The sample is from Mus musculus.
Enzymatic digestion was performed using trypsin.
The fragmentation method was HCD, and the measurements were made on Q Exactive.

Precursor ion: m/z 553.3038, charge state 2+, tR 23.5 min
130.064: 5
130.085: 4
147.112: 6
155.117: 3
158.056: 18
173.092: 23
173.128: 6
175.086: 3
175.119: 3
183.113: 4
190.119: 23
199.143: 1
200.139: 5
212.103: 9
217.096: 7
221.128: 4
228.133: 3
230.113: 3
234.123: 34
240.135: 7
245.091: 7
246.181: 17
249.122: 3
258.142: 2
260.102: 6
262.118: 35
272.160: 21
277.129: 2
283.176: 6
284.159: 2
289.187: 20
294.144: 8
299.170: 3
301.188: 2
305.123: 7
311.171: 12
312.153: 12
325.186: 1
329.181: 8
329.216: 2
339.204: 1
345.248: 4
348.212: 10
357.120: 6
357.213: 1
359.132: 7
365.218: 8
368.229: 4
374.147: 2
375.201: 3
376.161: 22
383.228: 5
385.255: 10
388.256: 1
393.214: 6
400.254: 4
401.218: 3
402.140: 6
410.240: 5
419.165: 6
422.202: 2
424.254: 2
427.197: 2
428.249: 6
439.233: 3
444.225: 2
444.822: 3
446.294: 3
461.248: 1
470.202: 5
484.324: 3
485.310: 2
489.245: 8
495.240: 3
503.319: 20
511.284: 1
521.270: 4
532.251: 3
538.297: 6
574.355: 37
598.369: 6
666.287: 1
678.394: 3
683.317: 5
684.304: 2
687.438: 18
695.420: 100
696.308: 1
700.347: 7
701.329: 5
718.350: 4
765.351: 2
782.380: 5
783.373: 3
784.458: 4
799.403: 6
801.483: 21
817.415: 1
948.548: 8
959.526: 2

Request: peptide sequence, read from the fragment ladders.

Taking the precursor at m/z 553.3038 with its charge of 2+, we get a neutral mass of 1104.593 Da.

The y ladder begins at 19.018 (water plus a proton) and is read from the C-terminus:
y1 147.112: +128.094 = K
y2 246.181: +99.069 = V
y3 345.248: +99.067 = V
y4 446.294: +101.046 = T
y5 503.319: +57.025 = G
y6 574.355: +71.036 = A
y7 687.438: +113.083 = L/I
y8 801.483: +114.045 = N
y9 948.548: +147.065 = F
Last y ion to whole peptide (MH+): 157.05 = N with the terminal +43.01

b fragments, read from the N-terminus, starting with one proton (1.007):
b1 158.056: +157.049 = N with the terminal +43.01
b2 305.123: +147.067 = F
b3 419.165: +114.042 = N
b4 532.251: +113.086 = L/I

Result: [Carbamyl]-NFNIAGTVVK, 1104.593 Da (calculated). Telling L from I takes more than these masses.

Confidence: good
Peak labels:
130.09,y1-NH3
147.11,y1
158.06,b1
212.10,internal AGT-H2O
230.11,internal AGT
240.14,internal GTV-H2O
246.18,y2
258.14,internal GTV
277.13,a2
299.17,internal NIA
305.12,b2
329.18,internal AGTV
345.25,y3
357.21,internal GTVV
375.20,internal FNI
402.14,b3-NH3
419.17,b3
446.29,y4
485.31,y5-H2O
503.32,y5
532.25,b4
574.36,y6
687.44,y7
784.46,y8-NH3
801.48,y8
948.55,y9